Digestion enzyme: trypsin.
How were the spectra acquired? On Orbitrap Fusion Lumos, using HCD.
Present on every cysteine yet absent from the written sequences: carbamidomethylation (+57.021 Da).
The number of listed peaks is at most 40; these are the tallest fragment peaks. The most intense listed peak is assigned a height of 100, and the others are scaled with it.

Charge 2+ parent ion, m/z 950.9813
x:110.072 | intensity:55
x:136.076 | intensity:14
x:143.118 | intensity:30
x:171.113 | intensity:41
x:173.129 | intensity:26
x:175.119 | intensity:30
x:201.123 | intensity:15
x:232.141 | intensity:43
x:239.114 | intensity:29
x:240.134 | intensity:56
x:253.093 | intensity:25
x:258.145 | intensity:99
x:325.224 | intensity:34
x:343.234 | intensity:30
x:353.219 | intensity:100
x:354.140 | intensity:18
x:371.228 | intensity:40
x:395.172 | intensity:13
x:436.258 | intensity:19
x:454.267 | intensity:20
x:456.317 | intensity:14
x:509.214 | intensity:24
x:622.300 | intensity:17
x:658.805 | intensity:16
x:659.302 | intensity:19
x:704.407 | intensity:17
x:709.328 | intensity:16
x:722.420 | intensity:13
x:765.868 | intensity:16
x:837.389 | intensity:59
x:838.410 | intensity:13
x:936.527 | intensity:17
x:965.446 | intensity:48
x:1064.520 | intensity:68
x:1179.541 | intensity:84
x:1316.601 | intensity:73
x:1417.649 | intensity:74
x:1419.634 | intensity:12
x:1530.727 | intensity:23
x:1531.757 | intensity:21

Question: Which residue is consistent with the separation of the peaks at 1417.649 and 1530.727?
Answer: The interval measures 113.078 and matches leucine or isoleucine (L/I), residue mass 113.084.

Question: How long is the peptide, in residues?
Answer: Length: 17 residues.

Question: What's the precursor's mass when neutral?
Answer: The neutral mass is 1899.948 Da, from (m/z − 1.00728) × 2.

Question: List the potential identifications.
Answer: {"GLSILTHDVQSQLNM[Dioxidation]GR": 0.90}

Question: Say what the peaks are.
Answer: 175.119 [y1] | 232.141 [y2] | 395.172 [y3] | 509.214 [y4] | 622.300 [y5] | 837.389 [y7] | 965.446 [y8] | 1064.520 [y9] | 1179.541 [y10] | 1316.601 [y11] | 658.805 [y11^2] | 1417.649 [y12] | 709.328 [y12^2] | 1530.727 [y13] | 765.868 [y13^2] | 171.113 [b2] | 258.145 [b3] | 371.228 [b4] | 722.420 [b7] | 240.134 [b3-H2O] | 353.219 [b4-H2O] | 704.407 [b7-H2O] | 143.118 [a2] | 343.234 [a4] | 173.129 [int(LS-CO)] | 201.123 [int(LS)] | 239.114 [int(TH)] | 253.093 [int(HD)] | 354.140 [int(THD)] | 110.072 [imm(H)] | 659.302 [y11^2 M+1]

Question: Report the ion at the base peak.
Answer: m/z 353.219 represents b4-H2O, namely the first 4 residues (GLSI), charge 1+ after loss of water.

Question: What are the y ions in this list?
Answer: y1, y2, y3, y4, y5, y7, y8, y9, y10, y11, y12 and y13.

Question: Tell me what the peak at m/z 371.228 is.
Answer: The ion observed at m/z 371.228 is b4. It represents the first 4 residues (GLSI), charge 1+.

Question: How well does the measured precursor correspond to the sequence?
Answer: That is an error of +0.4 ppm, since the calculated m/z is 950.9809.